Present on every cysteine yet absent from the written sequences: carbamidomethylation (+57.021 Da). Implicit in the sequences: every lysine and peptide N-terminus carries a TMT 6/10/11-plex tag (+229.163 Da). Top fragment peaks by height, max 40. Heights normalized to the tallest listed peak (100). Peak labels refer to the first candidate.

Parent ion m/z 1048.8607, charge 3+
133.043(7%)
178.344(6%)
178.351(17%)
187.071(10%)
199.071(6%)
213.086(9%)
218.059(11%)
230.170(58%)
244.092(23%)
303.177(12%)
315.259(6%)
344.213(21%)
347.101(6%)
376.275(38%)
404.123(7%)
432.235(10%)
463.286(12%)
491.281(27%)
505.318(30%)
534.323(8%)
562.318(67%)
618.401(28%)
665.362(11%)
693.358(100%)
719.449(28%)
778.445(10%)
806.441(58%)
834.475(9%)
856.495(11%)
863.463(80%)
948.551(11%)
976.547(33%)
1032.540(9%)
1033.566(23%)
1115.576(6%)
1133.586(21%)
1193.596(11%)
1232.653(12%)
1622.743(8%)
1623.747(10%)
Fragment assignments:
- 133.043: imm. C(cam)
- 187.071: internal-GE
- 218.059: internal-GC
- 230.170: tag ion
- 244.092: internal-GEG
- 344.213: b1
- 347.101: internal-CGE
- 376.275: y1
- 404.123: internal-GCGE
- 463.286: a2
- 491.281: b2
- 505.318: y2
- 534.323: a3
- 562.318: b3
- 618.401: y3
- 665.362: a4
- 693.358: b4
- 719.449: y4
- 778.445: a5
- 806.441: b5
- 834.475: y5
- 863.463: b6
- 948.551: a7
- 976.547: b7
- 1032.540: y7-CH4SO
- 1033.566: b8
- 1133.586: y8-CH4SO
- 1193.596: b9
- 1232.653: y9-CH4SO
- 1622.743: b14
- 1623.747: b14 iso1
Best candidate: NFAMIGLGCGEGGEIIVTDM[Oxidation]DTIEK
Reliability: 0.99
Elemental formula: C129[13C]8H224N30[15N]2O45S3; Bond coverage: 15 of 24; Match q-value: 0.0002; Protein's organism: Homo sapiens; Precursor neutral mass: 3143.560 Da; Residues whose order the peaks leave open: G10-E14, I15-M20

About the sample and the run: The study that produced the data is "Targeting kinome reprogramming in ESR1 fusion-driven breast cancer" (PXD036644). Species in the dataset: Homo sapiens and Mus musculus. Conditions of this sample: material: patient-derived xenograft tumor; clinical group: ER-positive breast cancer; fraction: 04. The peptides result from digestion with trypsin. Fragment spectra were generated by HCD and measured on LTQ Orbitrap.